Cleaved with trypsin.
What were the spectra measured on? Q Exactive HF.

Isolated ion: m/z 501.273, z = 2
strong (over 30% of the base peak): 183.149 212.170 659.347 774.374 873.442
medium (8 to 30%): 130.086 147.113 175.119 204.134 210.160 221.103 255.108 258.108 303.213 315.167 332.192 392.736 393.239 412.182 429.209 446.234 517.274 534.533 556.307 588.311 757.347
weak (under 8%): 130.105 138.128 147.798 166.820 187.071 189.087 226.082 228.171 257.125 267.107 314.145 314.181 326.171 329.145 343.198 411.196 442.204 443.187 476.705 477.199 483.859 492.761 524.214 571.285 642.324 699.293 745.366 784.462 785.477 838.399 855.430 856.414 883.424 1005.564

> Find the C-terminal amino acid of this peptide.
It is lysine (K).

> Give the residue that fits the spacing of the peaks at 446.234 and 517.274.
The observed gap, 71.040, agrees with the residue mass of alanine (A), 71.037.

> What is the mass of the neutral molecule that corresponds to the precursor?
Applying (m/z − 1.00728) × 2 yields 1000.531 Da.

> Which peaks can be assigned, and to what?
y1: 147.113
y2: 204.134
y3: 332.192
y4: 446.234
y5: 517.274
y6: 588.311
y7: 659.347
y8: 774.374
y9: 873.442
b2: 228.171
b3: 343.198
b6: 556.307
b9: 855.430
y1-NH3: 130.086
y3-H2O: 314.181
y3-NH3: 315.167
y4-NH3: 429.209
y6-NH3: 571.285
y7-NH3: 642.324
y8-NH3: 757.347
y9-NH3: 856.414
b2-H2O: 210.160
b3-NH3: 326.171
b9-NH3: 838.399
prec-NH3²⁺: 492.761
internal DA: 187.071
internal AAN: 257.125
internal DAA: 258.108
internal ANQ: 314.145
internal DAAA: 329.145

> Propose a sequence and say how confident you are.
#1 KVDAAANQGK: near certain

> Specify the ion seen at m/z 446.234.
Ion: y4. m/z: 446.234. Corresponds to the last 4 residues (NQGK), charge 1+.

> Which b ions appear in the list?
b2, b3, b6 and b9.